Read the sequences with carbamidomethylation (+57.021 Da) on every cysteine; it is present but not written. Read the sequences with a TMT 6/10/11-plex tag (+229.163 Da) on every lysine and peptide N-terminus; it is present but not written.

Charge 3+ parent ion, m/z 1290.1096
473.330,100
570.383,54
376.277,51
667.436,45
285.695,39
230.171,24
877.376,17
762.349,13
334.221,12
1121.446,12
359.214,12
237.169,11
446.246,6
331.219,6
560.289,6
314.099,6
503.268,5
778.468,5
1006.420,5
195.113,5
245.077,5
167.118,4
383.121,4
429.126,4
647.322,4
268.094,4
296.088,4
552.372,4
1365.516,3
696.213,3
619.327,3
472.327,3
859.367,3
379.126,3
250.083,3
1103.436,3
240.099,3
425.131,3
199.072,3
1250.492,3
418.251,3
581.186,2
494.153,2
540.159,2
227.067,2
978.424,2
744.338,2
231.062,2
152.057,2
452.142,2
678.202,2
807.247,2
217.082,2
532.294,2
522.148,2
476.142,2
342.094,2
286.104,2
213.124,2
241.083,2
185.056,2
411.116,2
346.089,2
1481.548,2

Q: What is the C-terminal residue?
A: K, lysine.

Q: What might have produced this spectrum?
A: ESGGSDDEDEDDDDDES(ph)S(ph)EDS(ph)EDEEPPPK
Assignment confidence: 0.99

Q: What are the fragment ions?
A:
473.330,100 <y(2)>
570.383,54 <y(3)>
376.277,51 <y(1)>
667.436,45 <y(4)>
285.695,39 <y(3) 2+>
230.171,24 <intact tag>
877.376,17 <b(7)>
762.349,13 <b(6)>
334.221,12 <y(4) 2+>
1121.446,12 <b(9)>
359.214,12 <b(1)>
237.169,11 <y(2) 2+>
446.246,6 <b(2)>
331.219,6 <a(1)>
560.289,6 <b(4)>
314.099,6 <unknown>
503.268,5 <b(3)>
778.468,5 <y(5)-H2O>
1006.420,5 <b(8)>
195.113,5 <int PP>
245.077,5 <int DE>
167.118,4 <int PP-CO>
383.121,4 <unknown>
429.126,4 <unknown>
647.322,4 <b(5)>
268.094,4 <unknown>
296.088,4 <unknown>
552.372,4 <y(3)-H2O>
1365.516,3 <b(11)>
696.213,3 <unknown>
619.327,3 <a(5)>
472.327,3 <unknown>
859.367,3 <b(7)-H2O>
379.126,3 <unknown>
250.083,3 <unknown>
1103.436,3 <b(9)-H2O>
240.099,3 <unknown>
425.131,3 <unknown>
199.072,3 <unknown>
1250.492,3 <b(10)>
418.251,3 <a(2)>
581.186,2 <unknown>
494.153,2 <unknown>
540.159,2 <unknown>
227.067,2 <int DE-H2O>
978.424,2 <a(8)>
744.338,2 <b(6)-H2O>
231.062,2 <int DD>
152.057,2 <unknown>
452.142,2 <unknown>
678.202,2 <unknown>
807.247,2 <unknown>
217.082,2 <int DE-CO>
532.294,2 <a(4)>
522.148,2 <unknown>
476.142,2 <unknown>
342.094,2 <unknown>
286.104,2 <unknown>
213.124,2 <unknown>
241.083,2 <unknown>
185.056,2 <unknown>
411.116,2 <unknown>
346.089,2 <int DDD>
1481.548,2 <unknown>

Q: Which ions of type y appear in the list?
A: y1, y2, y3 and y4.

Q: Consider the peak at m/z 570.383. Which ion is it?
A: That peak, m/z 570.383, is y(3): the last 3 residues (PPK), charge 1+.